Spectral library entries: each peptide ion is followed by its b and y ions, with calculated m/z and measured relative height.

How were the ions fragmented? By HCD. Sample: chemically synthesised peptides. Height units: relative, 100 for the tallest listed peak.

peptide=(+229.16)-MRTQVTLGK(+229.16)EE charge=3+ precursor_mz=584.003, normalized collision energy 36
#1 148.060 : 4 [y1]
#2 259.160 : 13 [b2 2+]
#3 309.683 : 10 [b3 2+]
#4 361.211 : 3 [b1]
#5 373.713 : 18 [b4 2+]
#6 402.737 : 7 [y5 2+]
#7 423.247 : 13 [b5 2+]
#8 453.261 : 4 [y6 2+]
#9 473.771 : 37 [b6 2+]
#10 517.312 : 9 [b2]
#11 530.313 : 16 [b7 2+]
#12 558.823 : 9 [b8 2+]
#13 618.359 : 14 [b3]
#14 634.361 : 14 [y3]
#15 691.382 : 100 [y4]
#16 746.418 : 8 [b4]
#17 804.466 : 53 [y5]
#18 845.486 : 5 [b5]
#19 905.514 : 37 [y6]
#20 946.534 : 6 [b6]
#21 1004.583 : 10 [y7]
#22 1116.640 : 6 [b8]

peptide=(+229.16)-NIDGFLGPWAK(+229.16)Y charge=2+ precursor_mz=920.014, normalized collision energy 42
#1 344.213 : 90 [b1]
#2 457.297 : 24 [b2]
#3 539.339 : 42 [y2]
#4 572.324 : 100 [b3]
#5 610.376 : 35 [y3]
#6 629.346 : 60 [b4]
#7 748.411 : 84 [y11 2+]
#8 776.414 : 78 [b5]
#9 796.456 : 11 [y4]
#10 889.498 : 37 [b6]
#11 893.508 : 32 [y5]
#12 946.520 : 42 [b7]
#13 950.530 : 41 [y6]
#14 1063.614 : 12 [y7]
#15 1229.652 : 9 [b9]
#16 1267.704 : 15 [y9]
#17 1300.689 : 8 [b10]
#18 1382.731 : 6 [y10]

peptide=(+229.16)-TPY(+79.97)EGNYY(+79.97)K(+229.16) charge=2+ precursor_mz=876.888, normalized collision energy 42
#1 331.218 : 100 [b1]
#2 376.276 : 51 [y1]
#3 428.271 : 1 [b2]
#4 619.305 : 24 [y2]
#5 671.300 : 3 [b3]
#6 782.369 : 16 [y3]
#7 800.343 : 3 [b4]
#8 857.364 : 2 [b5]
#9 896.412 : 5 [y4]
#10 953.433 : 17 [y5]
#11 971.407 : 4 [b6]
#12 1082.476 : 3 [y6]
#13 1134.471 : 1 [b7]
#14 1422.558 : 2 [y8]

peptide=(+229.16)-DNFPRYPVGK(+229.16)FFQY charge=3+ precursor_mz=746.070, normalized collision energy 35
#1 345.197 : 100 [b1]
#2 430.235 : 100 [b5 2+]
#3 459.240 : 60 [b2]
#4 606.308 : 100 [b3]
#5 815.951 : 40 [y11 2+]
#6 946.506 : 100 [y13 2+]
#7 1018.556 : 40 [y6]
#8 1214.677 : 40 [y8]

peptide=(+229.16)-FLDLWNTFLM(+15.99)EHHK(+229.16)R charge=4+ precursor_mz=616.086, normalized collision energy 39
#1 175.119 : 13 [y1]
#2 335.222 : 3 [y3 2+]
#3 377.239 : 11 [b1]
#4 403.751 : 9 [y4 2+]
#5 468.272 : 5 [y5 2+]
#6 490.323 : 8 [b2]
#7 532.377 : 2 [y2]
#8 541.790 : 4 [y6 2+]
#9 598.332 : 8 [y7 2+]
#10 605.350 : 100 [b3]
#11 669.436 : 3 [y3]
#12 671.866 : 4 [y8 2+]
#13 718.434 : 38 [b4]
#14 722.390 : 4 [y9 2+]
#15 779.411 : 5 [y10 2+]
#16 806.495 : 3 [y4]
#17 904.513 : 6 [b5]
#18 935.537 : 1 [y5]
#19 1018.556 : 6 [b6]

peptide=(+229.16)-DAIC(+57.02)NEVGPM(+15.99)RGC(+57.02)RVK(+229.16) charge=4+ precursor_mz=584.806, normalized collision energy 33
#1 316.226 : 4 [y3 2+]
#2 335.538 : 15 [y6 3+]
#3 345.197 : 25 [b1]
#4 376.276 : 40 [y1]
#5 396.242 : 5 [y4 2+]
#6 416.234 : 47 [b2]
#7 416.900 : 4 [y8 3+]
#8 424.752 : 19 [y5 2+]
#9 435.908 : 7 [y9 3+]
#10 468.930 : 80 [y10 3+]
#11 475.344 : 24 [y2]
#12 511.945 : 1 [y11 3+]
#13 529.318 : 100 [b3]
#14 549.959 : 4 [y12 3+]
#15 603.302 : 4 [y13 3+]
#16 624.847 : 4 [y8 2+]
#17 640.997 : 3 [y14 3+]
#18 653.358 : 13 [y9 2+]
#19 654.317 : 3 [b15 3+]
#20 664.676 : 12 [y15 3+]
#21 689.349 : 31 [b4]
#22 702.892 : 5 [y10 2+]
#23 803.392 : 21 [b5]
#24 904.450 : 11 [y13 2+]
#25 932.435 : 44 [b6]
#26 1031.503 : 4 [b7]
#27 1088.524 : 1 [b8]

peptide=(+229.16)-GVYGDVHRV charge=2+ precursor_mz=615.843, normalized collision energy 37
#1 274.187 : 7 [y2]
#2 287.192 : 12 [b1]
#3 386.260 : 16 [b2]
#4 411.246 : 28 [y3]
#5 479.253 : 7 [b7 2+]
#6 510.315 : 70 [y4]
#7 557.304 : 20 [b8 2+]
#8 606.345 : 5 [b4]
#9 625.342 : 2 [y5]
#10 682.363 : 6 [y6]
#11 721.372 : 100 [b5]
#12 820.440 : 27 [b6]
#13 845.426 : 11 [y7]
#14 944.495 : 4 [y8]
#15 957.499 : 8 [b7]

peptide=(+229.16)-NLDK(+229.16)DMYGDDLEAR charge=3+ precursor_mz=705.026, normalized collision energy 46
#1 175.119 : 100 [y1]
#2 246.156 : 90 [y2]
#3 344.213 : 45 [b1]
#4 375.199 : 6 [y3]
#5 457.297 : 13 [b2]
#6 465.295 : 3 [b4 2+]
#7 488.283 : 59 [y4]
#8 522.808 : 48 [b5 2+]
#9 572.324 : 44 [b3]
#10 588.328 : 19 [b6 2+]
#11 603.310 : 32 [y5]
#12 669.860 : 3 [b7 2+]
#13 698.371 : 2 [b8 2+]
#14 718.337 : 3 [y6]
#15 755.884 : 8 [b9 2+]
#16 813.398 : 11 [b10 2+]
#17 938.421 : 6 [y8]
#18 1069.462 : 18 [y9]
#19 1184.489 : 3 [y10]

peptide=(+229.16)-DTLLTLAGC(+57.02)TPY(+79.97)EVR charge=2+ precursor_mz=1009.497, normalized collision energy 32
#1 175.119 : 46 [y1]
#2 274.187 : 52 [y2]
#3 345.197 : 68 [b1]
#4 403.230 : 5 [y3]
#5 446.245 : 52 [b2]
#6 559.329 : 100 [b3]
#7 672.413 : 99 [b4]
#8 743.312 : 44 [y5]
#9 773.461 : 70 [b5]
#10 844.360 : 18 [y6]
#11 886.545 : 50 [b6]
#12 957.582 : 61 [b7]
#13 1004.391 : 10 [y7]
#14 1014.603 : 19 [b8]
#15 1061.412 : 71 [y8]
#16 1132.449 : 64 [y9]
#17 1174.634 : 15 [b9]
#18 1245.533 : 38 [y10]
#19 1275.682 : 26 [b10]
#20 1346.581 : 60 [y11]
#21 1459.665 : 26 [y12]
#22 1572.749 : 5 [y13]
#23 1673.797 : 17 [y14]
#24 1744.807 : 7 [b13]